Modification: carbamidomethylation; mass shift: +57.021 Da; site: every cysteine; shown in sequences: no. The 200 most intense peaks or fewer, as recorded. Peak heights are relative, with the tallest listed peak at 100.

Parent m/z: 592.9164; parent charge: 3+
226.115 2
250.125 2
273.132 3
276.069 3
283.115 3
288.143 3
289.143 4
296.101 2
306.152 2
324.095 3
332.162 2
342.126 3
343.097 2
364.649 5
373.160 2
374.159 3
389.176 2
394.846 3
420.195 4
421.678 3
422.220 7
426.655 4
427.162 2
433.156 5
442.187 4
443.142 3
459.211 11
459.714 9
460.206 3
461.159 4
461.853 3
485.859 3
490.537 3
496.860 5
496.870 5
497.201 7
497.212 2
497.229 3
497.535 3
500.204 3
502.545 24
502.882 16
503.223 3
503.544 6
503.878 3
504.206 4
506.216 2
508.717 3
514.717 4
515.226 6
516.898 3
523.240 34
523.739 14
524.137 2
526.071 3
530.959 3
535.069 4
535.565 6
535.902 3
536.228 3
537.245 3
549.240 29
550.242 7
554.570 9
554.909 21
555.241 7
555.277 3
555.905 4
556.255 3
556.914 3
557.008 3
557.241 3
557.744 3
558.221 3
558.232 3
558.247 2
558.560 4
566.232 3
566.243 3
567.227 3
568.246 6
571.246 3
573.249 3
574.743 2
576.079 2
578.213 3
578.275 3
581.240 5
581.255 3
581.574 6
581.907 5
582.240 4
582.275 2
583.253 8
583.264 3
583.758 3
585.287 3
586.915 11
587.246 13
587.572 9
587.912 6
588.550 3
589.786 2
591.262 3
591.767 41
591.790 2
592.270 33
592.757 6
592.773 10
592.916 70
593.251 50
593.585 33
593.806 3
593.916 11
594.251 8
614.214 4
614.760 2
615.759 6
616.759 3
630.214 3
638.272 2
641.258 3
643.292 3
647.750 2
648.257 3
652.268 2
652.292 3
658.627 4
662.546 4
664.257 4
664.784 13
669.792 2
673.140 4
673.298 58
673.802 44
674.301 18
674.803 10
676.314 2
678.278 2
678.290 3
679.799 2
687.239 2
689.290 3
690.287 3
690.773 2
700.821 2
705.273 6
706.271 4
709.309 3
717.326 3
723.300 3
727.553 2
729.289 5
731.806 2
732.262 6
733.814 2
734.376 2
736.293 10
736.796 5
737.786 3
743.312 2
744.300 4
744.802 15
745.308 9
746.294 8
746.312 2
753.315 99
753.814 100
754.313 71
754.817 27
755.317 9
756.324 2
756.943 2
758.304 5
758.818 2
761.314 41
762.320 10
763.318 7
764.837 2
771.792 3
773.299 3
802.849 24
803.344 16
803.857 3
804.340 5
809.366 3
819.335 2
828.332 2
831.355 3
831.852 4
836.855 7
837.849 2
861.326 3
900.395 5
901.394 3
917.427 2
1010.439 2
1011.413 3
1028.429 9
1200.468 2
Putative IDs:
1. DGVCYHQRPDENMR - near certain, 99%
Chemical formula: C71H109N25O25S2
Error: -10.9 ppm
Intensity explained: 63%
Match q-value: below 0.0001
Order not fixed by the main ion series: Y5-H6, M13-R14
Matched peaks: 306.15 y2 | 420.20 y3 | 549.24 y4 | 664.26 y5 | 761.31 y6 | 459.21 y7++ | 523.24 y8++ | 673.30 y10++ | 753.32 y11++ | 502.55 y11+++ | 802.85 y12++ | 535.57 y12+++ | 831.36 y13++ | 554.57 y13+++ | 732.26 b6 | 508.72 b8++ | 557.24 b9++ | 614.76 b10++ | 736.29 b12++ | 288.14 y2-H2O | 743.31 y6-H2O | 900.40 y7-NH3 | 583.25 y9-NH3++ | 664.78 y10-NH3++ | 744.80 y11-NH3++ | 500.20 b8-NH3++ | 586.92 precursor-H2O+++ | 587.25 precursor-NH3+++ | 592.92 precursor+++ | 296.10 int. CY-CO | 324.10 int. CY | 342.13 int. PDE | 422.22 int. HQR | 459.71 y7++ isotope | 502.88 y11+++ isotope | 523.74 y8++ isotope | 535.90 y12+++ isotope | 550.24 y4 isotope | 557.74 b9++ isotope | 558.25 b9++ 2nd isotope | 583.76 y9-NH3++ isotope | 593.25 precursor+++ isotope | 593.59 precursor+++ 2nd isotope | 593.92 precursor+++ 3rd isotope | 673.80 y10++ isotope | 674.30 y10++ 2nd isotope | 674.80 y10++ 3rd isotope | 736.80 b12++ isotope | 745.31 y11-NH3++ isotope | 753.81 y11++ isotope | 754.31 y11++ 2nd isotope | 754.82 y11++ 3rd isotope | 762.32 y6 isotope | 763.32 y6 2nd isotope | 803.34 y12++ isotope | 831.85 y13++ isotope | 901.39 y7-NH3 isotope

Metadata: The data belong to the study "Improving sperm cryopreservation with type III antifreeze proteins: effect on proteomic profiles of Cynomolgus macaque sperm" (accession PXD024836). The sample: organism: Macaca fascicularis; material: sperm. Proteins were digested with trypsin. Instrument | timsTOF Pro.